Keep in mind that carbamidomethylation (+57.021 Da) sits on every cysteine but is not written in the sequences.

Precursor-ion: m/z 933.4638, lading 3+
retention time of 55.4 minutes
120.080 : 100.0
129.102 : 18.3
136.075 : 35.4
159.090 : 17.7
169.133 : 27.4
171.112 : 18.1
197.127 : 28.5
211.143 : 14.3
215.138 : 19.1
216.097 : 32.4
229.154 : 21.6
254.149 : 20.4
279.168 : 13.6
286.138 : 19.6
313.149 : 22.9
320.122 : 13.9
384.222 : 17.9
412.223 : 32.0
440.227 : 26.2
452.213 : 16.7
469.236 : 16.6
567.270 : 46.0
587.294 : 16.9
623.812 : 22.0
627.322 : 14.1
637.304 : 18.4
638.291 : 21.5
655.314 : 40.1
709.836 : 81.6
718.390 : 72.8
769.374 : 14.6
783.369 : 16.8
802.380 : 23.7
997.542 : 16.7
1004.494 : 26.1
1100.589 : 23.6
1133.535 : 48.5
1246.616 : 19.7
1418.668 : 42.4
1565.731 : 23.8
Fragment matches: immonium F = 120.08; b2 = 171.11; internal LGD = 286.14; internal GDF = 320.12; b11^2 = 567.27; b12^2 = 623.81; b14^2 = 709.84; b15^2 = 783.37; b10 = 1004.49; b11 = 1133.54; b12 = 1246.62; b14 = 1418.67; b15 = 1565.73
Proposed peptide: LGANHPM(ox)GPLELGDFIGLDICLAIMD
Reliability: possible

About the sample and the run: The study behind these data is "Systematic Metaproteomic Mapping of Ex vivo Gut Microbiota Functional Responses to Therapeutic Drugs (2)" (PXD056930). Conditions of this sample: organism: human gut metagenome; material: feces (ex vivo cultured gut microbiota). Proteolysis: trypsin. Fragmentation was carried out by HCD, with Orbitrap Exploris 480 as the instrument.